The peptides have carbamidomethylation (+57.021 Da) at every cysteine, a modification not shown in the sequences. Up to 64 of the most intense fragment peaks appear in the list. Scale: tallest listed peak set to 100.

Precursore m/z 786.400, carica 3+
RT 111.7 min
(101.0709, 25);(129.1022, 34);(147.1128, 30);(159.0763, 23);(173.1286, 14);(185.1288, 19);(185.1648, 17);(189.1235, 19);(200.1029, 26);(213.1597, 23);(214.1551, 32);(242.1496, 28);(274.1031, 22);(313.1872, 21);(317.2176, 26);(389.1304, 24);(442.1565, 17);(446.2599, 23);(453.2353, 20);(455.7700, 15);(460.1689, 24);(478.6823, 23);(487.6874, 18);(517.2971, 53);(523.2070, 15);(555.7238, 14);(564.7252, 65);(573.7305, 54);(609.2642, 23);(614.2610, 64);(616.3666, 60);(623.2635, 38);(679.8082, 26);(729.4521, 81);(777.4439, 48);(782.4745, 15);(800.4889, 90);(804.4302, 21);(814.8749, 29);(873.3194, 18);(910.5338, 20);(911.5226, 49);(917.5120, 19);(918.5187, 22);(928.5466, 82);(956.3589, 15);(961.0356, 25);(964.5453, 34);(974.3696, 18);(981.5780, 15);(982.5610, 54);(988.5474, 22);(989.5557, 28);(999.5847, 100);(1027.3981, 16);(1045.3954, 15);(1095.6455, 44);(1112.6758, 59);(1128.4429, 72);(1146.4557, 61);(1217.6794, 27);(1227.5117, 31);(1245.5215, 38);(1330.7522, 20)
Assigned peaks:
147.1128 y1 +K
317.2176 y3 +GL
446.2599 y4 +E
517.2971 y5 +A
616.3666 y6 +V
729.4521 y7 +I
800.4889 y8 +A
928.5466 y9 +Q
999.5847 y10 +A
1112.6758 y11 +L
159.0763 b2 +TG
274.1031 b3 +D
389.1304 b4 +D
460.1689 b5 +A
974.3696 b11
1146.4557 b13 +AT
1245.5215 b14 +V
129.1022 y1-H2O
782.4745 y8-H2O
910.5338 y9-H2O
911.5226 y9-NH3
455.7700 y9-H2O^2+
981.5780 y10-H2O
982.5610 y10-NH3
1095.6455 y11-NH3
442.1565 b5-H2O
873.3194 b10-H2O
956.3589 b11-H2O
1027.3981 b12-H2O
1128.4429 b13-H2O
1227.5117 b14-H2O
185.1288 int LA
185.1648 int VL-CO
200.1029 int AQ
213.1597 int VL
313.1872 int LAQ
101.0709 Imm-Q
Possible sequences: {"TGDDAGDGTTT[-18.0106]ATVLAQAIVAEGLK": 0.30, "TGDDAGD[-18.0106]GTTTATVLAQAIVAEGLK": 0.20, "TGDDAGDGT[-18.0106]TTATVLAQAIVAEGLK": 0.20, "TGDDAGDGTT[-18.0106]TATVLAQAIVAEGLK": 0.20}

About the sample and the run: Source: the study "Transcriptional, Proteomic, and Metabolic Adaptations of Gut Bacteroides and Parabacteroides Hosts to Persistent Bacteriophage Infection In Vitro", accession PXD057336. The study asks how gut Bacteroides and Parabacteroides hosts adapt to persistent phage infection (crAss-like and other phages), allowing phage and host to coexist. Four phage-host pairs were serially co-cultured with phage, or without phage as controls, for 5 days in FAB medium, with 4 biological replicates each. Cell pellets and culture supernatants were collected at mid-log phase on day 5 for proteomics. The peptides come from proteins digested with trypsin. Instrument: Orbitrap Exploris 480; fragmentation: HCD.